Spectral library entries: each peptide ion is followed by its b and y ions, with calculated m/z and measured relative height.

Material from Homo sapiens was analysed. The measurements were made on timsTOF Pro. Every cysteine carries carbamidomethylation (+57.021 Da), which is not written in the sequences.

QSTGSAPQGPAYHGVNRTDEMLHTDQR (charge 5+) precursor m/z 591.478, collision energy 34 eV
mz:303.178 ab:100 y2;
mz:519.252 ab:65 y4;
mz:532.236 ab:57 b6;
mz:641.794 ab:56 b13++;
mz:656.311 ab:97 y5;
mz:814.369 ab:35 b9;
mz:836.397 ab:85 y14++;
mz:900.436 ab:28 y7;
mz:904.926 ab:66 y15++;
mz:905.435 ab:50 b18++;
mz:986.458 ab:66 y16++;
mz:1070.503 ab:68 y18++;
mz:1099.014 ab:46 y19++;
mz:1163.043 ab:60 y20++

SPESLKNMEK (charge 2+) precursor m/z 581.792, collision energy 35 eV
mz:314.135 ab:71 b3;
mz:401.167 ab:52 b4;
mz:514.251 ab:44 b5;
mz:521.239 ab:100 y4;
mz:642.346 ab:20 b6;
mz:649.334 ab:50 y5;
mz:849.450 ab:18 y7;
mz:887.429 ab:6 b8;
mz:978.492 ab:31 y8;
mz:1075.545 ab:20 y9

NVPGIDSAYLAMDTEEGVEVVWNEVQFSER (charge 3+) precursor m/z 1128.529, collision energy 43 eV
mz:391.194 ab:41 y3;
mz:481.277 ab:43 b5;
mz:538.262 ab:47 y4;
mz:596.304 ab:89 b6;
mz:647.315 ab:76 y10++;
mz:666.321 ab:37 y5;
mz:696.849 ab:72 y11++;
mz:754.373 ab:42 b8;
mz:765.389 ab:27 y6;
mz:839.415 ab:93 y14++;
mz:894.432 ab:54 y7;
mz:1008.474 ab:56 y8;
mz:1030.520 ab:16 b10;
mz:1177.534 ab:29 y20++;
mz:1194.554 ab:47 y9;
mz:1232.598 ab:49 b12;
mz:1293.622 ab:66 y10;
mz:1347.625 ab:26 b13;
mz:1585.735 ab:100 y28++

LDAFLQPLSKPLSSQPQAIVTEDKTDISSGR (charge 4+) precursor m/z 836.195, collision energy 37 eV
mz:300.155 ab:69 b3;
mz:447.224 ab:49 b4;
mz:519.289 ab:59 y5;
mz:560.308 ab:63 b5;
mz:688.366 ab:86 b6;
mz:710.868 ab:52 y13++;
mz:735.363 ab:66 y7;
mz:746.386 ab:75 y14++;
mz:858.942 ab:57 y16++;
mz:863.458 ab:100 y8;
mz:898.503 ab:56 b8;
mz:985.535 ab:15 b9;
mz:1010.003 ab:86 y19++;
mz:1113.630 ab:39 b10;
mz:1115.072 ab:87 y21++;
mz:1208.575 ab:36 y11;
mz:1222.635 ab:19 y23++;
mz:1327.703 ab:59 y25++;
mz:1420.728 ab:31 y13

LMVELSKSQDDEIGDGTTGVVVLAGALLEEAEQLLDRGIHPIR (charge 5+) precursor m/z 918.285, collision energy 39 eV
mz:245.132 ab:82 b2;
mz:344.200 ab:41 b3;
mz:424.764 ab:34 y7++;
mz:473.243 ab:42 b4;
mz:538.820 ab:92 y9++;
mz:586.327 ab:15 b5;
mz:595.362 ab:93 y10++;
mz:623.803 ab:77 b11++;
mz:659.391 ab:42 y11++;
mz:673.359 ab:33 b6;
mz:688.324 ab:60 b12++;
mz:723.912 ab:59 y12++;
mz:744.866 ab:45 b13++;
mz:773.377 ab:78 b14++;
mz:823.952 ab:52 y14++;
mz:830.890 ab:45 b15++;
mz:859.401 ab:58 b16++;
mz:888.474 ab:59 y15++;
mz:888.486 ab:80 b8;
mz:909.925 ab:59 b17++;
mz:945.016 ab:71 y16++;
mz:988.959 ab:21 b19++;
mz:1001.558 ab:35 y17++;
mz:1016.544 ab:23 b9;
mz:1037.076 ab:55 y18++;
mz:1038.494 ab:53 b20++;
mz:1065.587 ab:64 y19++;
mz:1088.028 ab:76 b21++;
mz:1101.105 ab:100 y20++;
mz:1157.647 ab:36 y21++;
mz:1194.104 ab:62 b23++;
mz:1207.182 ab:63 y22++;
mz:1256.716 ab:16 y23++;
mz:1293.652 ab:61 b26++;
mz:1306.250 ab:62 y24++;
mz:1334.761 ab:58 y25++;
mz:1488.725 ab:51 b13

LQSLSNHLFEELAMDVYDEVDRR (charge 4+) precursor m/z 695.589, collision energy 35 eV
mz:242.150 ab:58 b2;
mz:329.182 ab:47 b3;
mz:331.220 ab:66 y2;
mz:337.683 ab:70 y5++;
mz:446.247 ab:38 y3;
mz:526.262 ab:100 y8++;
mz:529.298 ab:56 b5;
mz:545.315 ab:54 y4;
mz:649.296 ab:77 y10++;
mz:649.822 ab:16 b11++;
mz:674.358 ab:65 y5;
mz:684.814 ab:66 y11++;
mz:741.356 ab:65 y12++;
mz:741.883 ab:79 b13++;
mz:780.400 ab:30 b7;
mz:805.878 ab:40 y13++;
mz:870.399 ab:39 y14++;
mz:943.933 ab:72 y15++;
mz:1000.475 ab:32 y16++;
mz:1069.005 ab:28 y17++;
mz:1166.544 ab:40 y9;
mz:1298.638 ab:33 b11;
mz:1368.621 ab:36 y11

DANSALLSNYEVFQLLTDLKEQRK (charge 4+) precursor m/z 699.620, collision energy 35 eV
mz:301.114 ab:71 b3;
mz:388.146 ab:72 b4;
mz:459.183 ab:100 b5;
mz:509.288 ab:59 y8++;
mz:560.315 ab:60 y4;
mz:565.830 ab:96 y9++;
mz:572.267 ab:38 b6;
mz:622.372 ab:71 y10++;
mz:685.352 ab:7 b7;
mz:686.401 ab:65 y11++;
mz:688.410 ab:30 y5;
mz:759.936 ab:66 y12++;
mz:801.494 ab:46 y6;
mz:809.470 ab:52 y13++;
mz:873.991 ab:65 y14++;
mz:916.521 ab:59 y7;
mz:955.523 ab:74 y15++;
mz:1017.569 ab:32 y8;
mz:1049.490 ab:57 b10;
mz:1056.060 ab:42 y17++;
mz:1112.602 ab:34 y18++

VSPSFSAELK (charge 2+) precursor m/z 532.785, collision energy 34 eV
mz:389.239 ab:100 y3;
mz:547.309 ab:51 y5;
mz:694.377 ab:76 y6;
mz:781.409 ab:53 y7;
mz:878.462 ab:75 y8

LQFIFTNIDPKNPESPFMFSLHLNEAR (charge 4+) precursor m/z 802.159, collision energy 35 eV
mz:242.150 ab:44 b2;
mz:389.218 ab:57 b3;
mz:426.738 ab:100 y7++;
mz:489.242 ab:42 y4;
mz:502.302 ab:57 b4;
mz:602.326 ab:69 y5;
mz:682.843 ab:52 y11++;
mz:731.369 ab:73 y12++;
mz:739.385 ab:76 y6;
mz:774.885 ab:82 y13++;
mz:852.469 ab:47 y7;
mz:887.933 ab:75 y15++;
mz:939.501 ab:17 y8;
mz:944.954 ab:74 y16++;
mz:1057.528 ab:76 y18++;
mz:1086.569 ab:23 y9;
mz:1217.609 ab:44 y10;
mz:1461.731 ab:50 y12

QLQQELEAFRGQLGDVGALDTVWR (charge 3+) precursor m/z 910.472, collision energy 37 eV
mz:370.208 ab:100 b3;
mz:561.314 ab:79 y4;
mz:676.341 ab:77 y5;
mz:740.394 ab:19 b6;
mz:789.425 ab:68 y6;
mz:821.937 ab:43 y15++;
mz:860.462 ab:56 y7;
mz:906.966 ab:77 b16++;
mz:917.484 ab:80 y8;
mz:930.989 ab:53 y17++;
mz:995.511 ab:59 y18++;
mz:1116.574 ab:52 y20++;
mz:1131.579 ab:7 y10;
mz:1180.603 ab:63 y21++;
mz:1188.601 ab:38 y11